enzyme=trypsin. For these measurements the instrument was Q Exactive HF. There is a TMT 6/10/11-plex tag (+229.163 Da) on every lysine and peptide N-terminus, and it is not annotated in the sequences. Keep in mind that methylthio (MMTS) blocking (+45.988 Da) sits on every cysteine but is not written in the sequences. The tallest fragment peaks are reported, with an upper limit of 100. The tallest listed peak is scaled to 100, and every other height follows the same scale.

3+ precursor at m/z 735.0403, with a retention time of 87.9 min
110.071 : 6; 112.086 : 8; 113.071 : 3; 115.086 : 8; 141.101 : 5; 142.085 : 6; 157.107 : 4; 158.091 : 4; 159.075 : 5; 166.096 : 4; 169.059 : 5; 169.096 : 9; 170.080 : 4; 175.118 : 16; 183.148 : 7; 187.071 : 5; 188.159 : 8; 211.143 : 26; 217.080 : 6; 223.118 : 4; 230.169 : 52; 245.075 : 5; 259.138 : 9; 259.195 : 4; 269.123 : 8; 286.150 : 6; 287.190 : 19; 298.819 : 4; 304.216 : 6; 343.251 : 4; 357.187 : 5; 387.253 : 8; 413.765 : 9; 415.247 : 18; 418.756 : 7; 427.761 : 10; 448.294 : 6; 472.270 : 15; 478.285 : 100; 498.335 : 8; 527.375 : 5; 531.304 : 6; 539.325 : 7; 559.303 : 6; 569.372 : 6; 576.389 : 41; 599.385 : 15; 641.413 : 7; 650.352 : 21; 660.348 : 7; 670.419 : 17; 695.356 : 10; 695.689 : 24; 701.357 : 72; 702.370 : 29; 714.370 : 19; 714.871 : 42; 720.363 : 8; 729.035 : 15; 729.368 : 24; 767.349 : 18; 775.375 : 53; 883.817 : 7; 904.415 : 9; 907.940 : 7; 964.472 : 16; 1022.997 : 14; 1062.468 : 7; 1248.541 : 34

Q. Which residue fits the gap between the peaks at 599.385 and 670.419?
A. For a gap of 71.034, the match is alanine (A), with residue mass 71.037.

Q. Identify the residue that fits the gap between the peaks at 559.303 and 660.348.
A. The step is 101.045; threonine (T) has residue mass 101.048 and matches it.

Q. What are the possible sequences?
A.
- GQGSTDEGTADERAPLIRT: near certain

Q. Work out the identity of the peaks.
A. {"599.385": "y5", "670.419": "y6 +A", "413.765": "y7++ +R", "478.285": "y8++ +E", "650.352": "y12++", "714.871": "y13++ +E", "287.190": "b1 +G", "415.247": "b2 +Q", "472.270": "b3 +G", "559.303": "b4 +S", "660.348": "b5 +T", "775.375": "b6 +D", "904.415": "b7 +E", "1248.541": "b11", "767.349": "b13++ +ER", "907.940": "b16++ +APL", "964.472": "b17++ +I", "259.138": "y2-NH3", "259.195": "a1", "387.253": "a2", "531.304": "a4", "729.035": "p-H2O+++", "729.368": "p-NH3+++", "141.101": "internal-AP-CO", "159.075": "internal-GT", "169.059": "internal-EG-H2O", "169.096": "internal-AP", "183.148": "internal-PL-CO", "187.071": "internal-EG", "211.143": "internal-PL", "217.080": "internal-TD", "245.075": "internal-DE", "286.150": "internal-ER", "357.187": "internal-ERA", "112.086": "R-NH3 immonium", "230.169": "intact tag"}